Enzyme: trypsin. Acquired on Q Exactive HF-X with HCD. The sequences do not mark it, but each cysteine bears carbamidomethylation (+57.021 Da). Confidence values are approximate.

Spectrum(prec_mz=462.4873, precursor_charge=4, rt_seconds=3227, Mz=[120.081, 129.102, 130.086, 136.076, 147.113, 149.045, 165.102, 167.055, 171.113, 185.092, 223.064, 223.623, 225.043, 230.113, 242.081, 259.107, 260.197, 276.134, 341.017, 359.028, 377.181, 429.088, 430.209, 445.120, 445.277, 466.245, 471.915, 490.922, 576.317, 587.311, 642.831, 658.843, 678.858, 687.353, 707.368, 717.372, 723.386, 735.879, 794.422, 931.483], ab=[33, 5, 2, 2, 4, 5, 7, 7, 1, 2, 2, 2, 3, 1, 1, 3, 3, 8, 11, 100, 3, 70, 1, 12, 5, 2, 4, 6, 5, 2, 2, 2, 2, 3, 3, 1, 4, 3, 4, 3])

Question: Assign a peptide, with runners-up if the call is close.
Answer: FQTPAEK[+114.0429]HAFMGQLK - almost certain, 99%

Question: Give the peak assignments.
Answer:
  120.08 immonium F
  129.10 y1-H2O
  130.09 y1-NH3
  147.11 y1
  259.11 b2-NH3
  260.20 y2
  276.13 b2
  377.18 b3
  430.21 internal-MGQL
  445.28 y4
  466.25 y8 2+
  490.92 y12 3+
  576.32 y5
  587.31 y9 2+
  642.83 y10-H2O 2+
  687.35 y11 2+
  723.39 y6
  735.88 y12 2+
  794.42 y7
  931.48 y8

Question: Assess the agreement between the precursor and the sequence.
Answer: The expected m/z is 462.4872, making the error +0.3 ppm.

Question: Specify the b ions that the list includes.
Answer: b2 and b3.

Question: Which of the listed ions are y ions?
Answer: y1, y2, y4, y5, y6, y7, y8, y9, y11 and y12.

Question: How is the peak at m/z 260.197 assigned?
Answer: The m/z 260.197 peak is y2, meaning the last 2 residues (LK), charge 1+.